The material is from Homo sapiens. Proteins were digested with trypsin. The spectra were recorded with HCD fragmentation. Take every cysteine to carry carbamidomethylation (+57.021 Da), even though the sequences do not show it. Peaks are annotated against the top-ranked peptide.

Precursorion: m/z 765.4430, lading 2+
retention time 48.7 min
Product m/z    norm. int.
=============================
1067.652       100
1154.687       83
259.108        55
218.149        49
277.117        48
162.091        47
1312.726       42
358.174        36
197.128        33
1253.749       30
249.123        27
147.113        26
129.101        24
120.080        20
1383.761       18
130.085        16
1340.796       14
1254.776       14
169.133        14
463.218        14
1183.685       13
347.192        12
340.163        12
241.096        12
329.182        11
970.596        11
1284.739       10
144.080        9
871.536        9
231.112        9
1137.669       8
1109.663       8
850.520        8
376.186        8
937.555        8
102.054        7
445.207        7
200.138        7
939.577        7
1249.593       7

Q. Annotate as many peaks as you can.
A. y(1) 147.113, y(2) 218.149, y(3) 347.192, y(8) 871.536, y(9) 970.596, y(10) 1067.652, y(11) 1154.687, y(12) 1253.749, y(13) 1340.796, b(2) 277.117, b(3) 376.186, b(4) 463.218, b(11) 1183.685, b(12) 1312.726, b(13) 1383.761, y(1)-H2O 129.101, y(1)-NH3 130.085, y(2)-H2O 200.138, y(3)-H2O 329.182, y(11)-NH3 1137.669, b(2)-H2O 259.108, b(3)-H2O 358.174, b(4)-H2O 445.207, a(1) 162.091, a(2) 249.123, int PV-CO 169.133, int PV 197.128, imm. E 102.054, imm. F 120.080

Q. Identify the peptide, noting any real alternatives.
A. (ac)-FSVSPVVRVAVEAK
Estimated probability: 0.99
Other possibilities: none close